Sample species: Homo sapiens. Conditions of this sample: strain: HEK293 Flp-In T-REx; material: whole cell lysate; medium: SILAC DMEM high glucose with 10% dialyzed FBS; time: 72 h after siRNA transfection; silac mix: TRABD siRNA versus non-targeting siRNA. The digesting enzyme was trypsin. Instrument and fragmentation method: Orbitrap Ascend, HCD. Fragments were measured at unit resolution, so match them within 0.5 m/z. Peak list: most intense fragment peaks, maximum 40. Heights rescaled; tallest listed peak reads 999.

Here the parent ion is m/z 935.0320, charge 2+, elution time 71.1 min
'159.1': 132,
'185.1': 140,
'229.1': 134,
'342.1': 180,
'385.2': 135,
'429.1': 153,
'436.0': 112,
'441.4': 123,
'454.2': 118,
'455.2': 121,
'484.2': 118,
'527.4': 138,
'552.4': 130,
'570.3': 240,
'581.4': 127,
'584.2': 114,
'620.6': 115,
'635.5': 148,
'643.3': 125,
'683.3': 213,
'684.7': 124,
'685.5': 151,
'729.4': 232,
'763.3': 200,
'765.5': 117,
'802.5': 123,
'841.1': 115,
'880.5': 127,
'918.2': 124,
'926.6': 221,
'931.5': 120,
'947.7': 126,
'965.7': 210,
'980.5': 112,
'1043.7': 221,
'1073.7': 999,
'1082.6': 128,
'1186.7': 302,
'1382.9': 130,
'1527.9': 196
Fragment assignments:
185.1 y1
229.1 b2
342.1 b3
385.2 y3
455.2 b4
484.2 y4
552.4 b5-H2O
570.3 b5
683.3 b6
1073.7 y9
1186.7 y10
1527.9 y13
Proposed peptides:
* EVILDLIPYESIVVTR(+10.01) (99%)
Modifications: a heavy SILAC label on R16
Calculated mass: 1868.0534 Da
Species: Homo sapiens
Observed mass: 1868.049 Da